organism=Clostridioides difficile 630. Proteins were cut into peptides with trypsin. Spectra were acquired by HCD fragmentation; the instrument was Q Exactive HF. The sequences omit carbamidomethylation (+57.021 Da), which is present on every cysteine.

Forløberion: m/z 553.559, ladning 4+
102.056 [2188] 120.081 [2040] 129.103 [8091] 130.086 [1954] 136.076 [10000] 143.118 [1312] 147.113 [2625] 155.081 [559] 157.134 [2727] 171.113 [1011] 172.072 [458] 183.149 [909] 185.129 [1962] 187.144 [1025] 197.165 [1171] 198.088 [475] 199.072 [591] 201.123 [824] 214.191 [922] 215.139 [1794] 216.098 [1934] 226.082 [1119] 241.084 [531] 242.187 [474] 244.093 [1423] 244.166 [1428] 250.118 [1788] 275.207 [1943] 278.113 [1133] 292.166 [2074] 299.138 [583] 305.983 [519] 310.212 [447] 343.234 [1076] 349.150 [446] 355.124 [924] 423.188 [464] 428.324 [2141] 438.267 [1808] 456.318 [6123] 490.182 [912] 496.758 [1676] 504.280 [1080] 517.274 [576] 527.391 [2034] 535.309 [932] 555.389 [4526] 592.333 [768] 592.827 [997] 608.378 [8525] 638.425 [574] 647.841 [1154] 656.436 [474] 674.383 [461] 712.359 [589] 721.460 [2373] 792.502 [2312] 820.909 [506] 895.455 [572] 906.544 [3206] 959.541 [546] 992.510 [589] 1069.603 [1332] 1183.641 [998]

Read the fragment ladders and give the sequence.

Since the precursor at m/z 553.559 has charge 4+, its neutral mass is 2210.207 Da.

y ions read from the C-terminal end; the starting point is water plus a proton (19.018):
y1 147.113: +128.095 = K
y2 275.207: +128.094 = K
y3 438.267: +163.060 = Y
y5 608.378: +170.111 = a gap (could be A + V, or G + L/I, in either order)
y6 721.460: +113.082 = L/I
y7 792.502: +71.042 = A
y8 906.544: +114.042 = N
y9 1069.603: +163.059 = Y
y10 1183.641: +114.038 = N
Step from the final y ion to the whole peptide (MH+): 1027.57 = a stretch that the mass alone does not identify

b ladder as read from the N-terminus, with a proton (1.007) as the base:
b2 242.187: +241.180 = a gap (could be K + L/I, in either order)
b3 343.234: +101.047 = T
b4 456.318: +113.084 = L/I
b5 555.389: +99.071 = V
b6 656.436: +101.047 = T

From b 656.436, y 1183.641 and the neutral mass: 372.14 = maybe W + W

These steps get as far as <gap 241.180>TLVT<gap 372.14>NYNAL<gap 170.111>YKK, leaving the gaps open. Read L as L or I.

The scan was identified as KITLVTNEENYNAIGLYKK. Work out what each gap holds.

- KI: calculated 241.179, observed 241.180
- NEE: calculated 372.128, observed 372.14
- GL: calculated 170.106, observed 170.111
Peptide mass: 2210.195 Da (calculated).

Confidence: strong, 90%
Interpreted peaks: [(147.113, "y1"), (275.207, "y2"), (438.267, "y3"), (608.378, "y5"), (721.460, "y6"), (792.502, "y7"), (906.544, "y8"), (1069.603, "y9"), (535.309, "y9++"), (1183.641, "y10"), (592.333, "y10++"), (242.187, "b2"), (343.234, "b3"), (456.318, "b4"), (555.389, "b5"), (656.436, "b6"), (129.103, "y1-H2O"), (130.086, "y1-NH3"), (647.841, "y11-H2O++"), (712.359, "y12-H2O++"), (638.425, "b6-H2O"), (214.191, "a2"), (428.324, "a4"), (527.391, "a5"), (143.118, "internal IG-CO"), (157.134, "internal AI-CO"), (171.113, "internal IG"), (185.129, "internal AI"), (187.144, "internal IT-CO"), (198.088, "internal TN-H2O"), (201.123, "internal VT"), (215.139, "internal IT"), (216.098, "internal TN"), (226.082, "internal NE-H2O"), (244.093, "internal NE"), (250.118, "internal NY-CO"), (278.113, "internal NY"), (292.166, "internal YK"), (349.150, "internal YNA"), (102.056, "imm. E"), (136.076, "imm. Y")]